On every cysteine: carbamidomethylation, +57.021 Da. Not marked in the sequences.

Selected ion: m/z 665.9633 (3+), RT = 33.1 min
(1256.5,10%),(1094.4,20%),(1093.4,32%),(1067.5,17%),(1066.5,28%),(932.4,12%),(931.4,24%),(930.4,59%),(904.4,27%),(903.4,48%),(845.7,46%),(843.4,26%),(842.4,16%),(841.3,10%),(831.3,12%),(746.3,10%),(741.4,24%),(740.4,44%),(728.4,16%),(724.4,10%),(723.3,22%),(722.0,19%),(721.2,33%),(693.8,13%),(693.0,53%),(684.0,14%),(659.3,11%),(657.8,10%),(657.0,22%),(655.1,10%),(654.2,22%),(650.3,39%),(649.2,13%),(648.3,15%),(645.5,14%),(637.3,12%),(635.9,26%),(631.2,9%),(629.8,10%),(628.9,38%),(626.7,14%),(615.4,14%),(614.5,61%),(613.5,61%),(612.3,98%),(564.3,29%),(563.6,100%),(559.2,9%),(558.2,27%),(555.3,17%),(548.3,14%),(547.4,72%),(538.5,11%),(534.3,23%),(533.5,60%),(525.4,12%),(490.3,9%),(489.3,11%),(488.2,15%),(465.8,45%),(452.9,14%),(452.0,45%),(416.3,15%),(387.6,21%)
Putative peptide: MSSFSYEPYYSTSYKR
Match confidence: 98%
Mods: none
Chemical formula: C91H126N20O29S
Monoisotopic mass: 1994.8720 Da
Precursor error: -2.0 ppm
Backbone bonds with an ion: 2 of 15
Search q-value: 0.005
From protein: Neurofilament light polypeptide (NEFL, P07196)
Position in protein: 1-16
Protein's organism: Homo sapiens
Observed mass: 1994.868 Da
Order not fixed by the main ion series: M1-S3, F4-S11, T12-R16
Peaks accounted for:
637.3  y5-17
654.2  y5
655.1  y5 iso1
723.3  y6-18
724.4  y6-18 iso1
845.7  y13(2+)

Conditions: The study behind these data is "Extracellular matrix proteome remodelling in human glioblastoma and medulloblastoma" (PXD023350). Organism of origin: Homo sapiens. Sample conditions: material: brain tissue; extract: decellularized extracellular matrix. Peptides were produced with trypsin as the protease. The fragmentation method was CID, and the measurements were made on LTQ Orbitrap Velos. Fragment masses are of low resolution, good to about 0.5 m/z.